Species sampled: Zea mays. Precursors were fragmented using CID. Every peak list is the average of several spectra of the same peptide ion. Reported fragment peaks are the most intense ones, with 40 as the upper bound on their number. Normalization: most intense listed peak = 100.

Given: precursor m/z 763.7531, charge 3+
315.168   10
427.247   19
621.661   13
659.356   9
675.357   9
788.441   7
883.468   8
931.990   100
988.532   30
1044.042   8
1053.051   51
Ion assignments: 931.99 y18^2, 1053.05 y20^2, 988.53 y19^2, 427.25 b4, 659.36 y19^3, 675.36 y6, 883.47 y17^2, 1044.04 y20-H2O^2, 788.44 y7
Best hit: AIELPNALEHAGATLLQEIASK
Chance of being right: 0.90
Close rivals: none found
Mods: none; Theoretical neutral mass: 2288.2376 Da; Bonds covered: 6 of 21; Order taken from the database: A1-I2, N6-L15, Q17-K22